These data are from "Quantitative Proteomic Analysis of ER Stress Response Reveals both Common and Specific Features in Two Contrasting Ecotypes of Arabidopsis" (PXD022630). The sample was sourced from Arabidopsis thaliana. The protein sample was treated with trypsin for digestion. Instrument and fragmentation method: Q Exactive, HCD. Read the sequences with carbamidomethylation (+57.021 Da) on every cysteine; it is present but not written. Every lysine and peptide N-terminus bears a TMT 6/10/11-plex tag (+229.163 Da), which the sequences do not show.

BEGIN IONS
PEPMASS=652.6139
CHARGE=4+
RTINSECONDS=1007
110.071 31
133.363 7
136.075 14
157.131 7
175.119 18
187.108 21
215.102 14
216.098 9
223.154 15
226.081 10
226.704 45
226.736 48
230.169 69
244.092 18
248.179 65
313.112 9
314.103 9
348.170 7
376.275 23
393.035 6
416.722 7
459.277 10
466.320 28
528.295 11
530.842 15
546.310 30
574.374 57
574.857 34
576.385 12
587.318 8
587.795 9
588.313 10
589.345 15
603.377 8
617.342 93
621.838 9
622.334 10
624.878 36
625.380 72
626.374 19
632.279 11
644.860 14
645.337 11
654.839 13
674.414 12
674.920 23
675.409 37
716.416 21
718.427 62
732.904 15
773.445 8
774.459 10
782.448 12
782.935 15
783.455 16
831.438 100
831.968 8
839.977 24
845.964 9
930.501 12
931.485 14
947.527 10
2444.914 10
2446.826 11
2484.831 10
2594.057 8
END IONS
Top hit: AASSAVDVNESVTSEKPTK (secure, 99%)
Error: -4.1 ppm | Bond coverage: 13 of 18 | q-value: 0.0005 | Measured neutral mass: 2606.426 Da | Termini: one end was not made by the enzyme
Fragment ions:
831.438: b7
617.342: b5
230.169: whole tag
574.374: y3
624.878: y7^2
546.310: b4
466.320: y4^2
376.275: y1
716.416: b6
530.842: y5^2
589.345: a5
674.414: y8^2
930.501: b8
782.448: y10^2
528.295: b4-H2O
459.277: b3
773.445: y10-H2O^2